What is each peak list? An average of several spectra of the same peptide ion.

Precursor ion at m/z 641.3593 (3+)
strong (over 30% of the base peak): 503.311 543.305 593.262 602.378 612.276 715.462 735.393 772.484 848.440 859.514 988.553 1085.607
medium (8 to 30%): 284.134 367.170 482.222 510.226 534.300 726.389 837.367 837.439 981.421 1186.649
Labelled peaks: [(503.31, "y5"), (602.38, "y6 +V"), (715.46, "y7 +L"), (772.48, "y8 +G"), (859.51, "y9 +S"), (988.55, "y10 +E"), (1085.61, "y11 +P"), (543.31, "y11++"), (1186.65, "y12 +T"), (735.39, "y14++ +PW"), (848.44, "y16++ +PE"), (837.44, "b7"), (534.30, "y11-H2O++"), (726.39, "y14-H2O++"), (284.13, "internal PW"), (510.23, "internal PEPW")]
Best candidate: LIPEPWTPESGLVTAALK, probability 0.99
Chemical formula: C90H144N20O26
Calculated mass: 1921.0561 Da

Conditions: The biological material was derived from Zea mays. Which fragmentation method? CID.